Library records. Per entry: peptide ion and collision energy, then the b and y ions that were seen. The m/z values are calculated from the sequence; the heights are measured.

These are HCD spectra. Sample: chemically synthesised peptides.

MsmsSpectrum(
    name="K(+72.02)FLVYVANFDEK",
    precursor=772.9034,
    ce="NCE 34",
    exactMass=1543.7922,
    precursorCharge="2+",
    msms={147.11: (93, "y1"), 276.16: (191, "y2"), 348.19: (949, "b2"), 391.18: (188, "y3"), 447.26: (43, "b7 2+"), 461.28: (999, "b3"), 538.25: (246, "y4"), 560.34: (77, "b4"), 652.29: (264, "y5"), 723.33: (536, "y6"), 723.41: (21, "b5"), 822.40: (295, "y7"), 985.46: (656, "y8"), 1084.53: (364, "y9"), 1197.61: (336, "y10"), 1344.68: (71, "y11")}
)

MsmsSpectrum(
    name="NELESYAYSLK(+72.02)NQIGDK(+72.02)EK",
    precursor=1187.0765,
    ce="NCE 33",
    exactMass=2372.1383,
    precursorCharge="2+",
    msms={147.11: (93, "y1"), 244.09: (838, "b2"), 276.16: (61, "y2"), 357.18: (624, "b3"), 476.27: (302, "y3"), 486.22: (224, "b4"), 573.25: (94, "b5"), 591.30: (181, "y4"), 648.32: (999, "y5"), 736.31: (53, "b6"), 761.40: (443, "y6"), 807.35: (111, "b7"), 889.46: (153, "y7"), 970.42: (28, "b8"), 1003.51: (615, "y8"), 1203.62: (474, "y9"), 1316.71: (263, "y10"), 1403.74: (619, "y11"), 1566.80: (419, "y12"), 1637.84: (342, "y13"), 1800.90: (90, "y14"), 1887.93: (98, "y15")}
)

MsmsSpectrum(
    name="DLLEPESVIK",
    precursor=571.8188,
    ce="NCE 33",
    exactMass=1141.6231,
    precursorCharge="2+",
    msms={147.11: (143, "y1"), 229.12: (720, "b2"), 260.20: (111, "y2"), 336.70: (114, "y6 2+"), 342.20: (144, "b3"), 359.27: (34, "y3"), 446.30: (137, "y4"), 471.24: (18, "b4"), 575.34: (35, "y5"), 672.39: (999, "y6"), 801.44: (286, "y7"), 914.52: (320, "y8")}
)

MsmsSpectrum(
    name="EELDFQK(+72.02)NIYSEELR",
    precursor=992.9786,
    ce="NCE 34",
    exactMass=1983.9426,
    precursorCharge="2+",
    msms={175.12: (369, "y1"), 259.09: (519, "b2"), 288.20: (388, "y2"), 372.18: (59, "b3"), 417.25: (241, "y3"), 487.20: (93, "b4"), 546.29: (144, "y4"), 633.32: (576, "y5"), 634.27: (56, "b5"), 676.35: (18, "y10 2+"), 762.33: (33, "b6"), 796.38: (916, "y6"), 909.47: (386, "y7"), 962.45: (23, "b7"), 1023.51: (999, "y8"), 1223.63: (933, "y9"), 1351.69: (503, "y10"), 1498.75: (330, "y11"), 1613.78: (277, "y12"), 1726.86: (55, "y13")}
)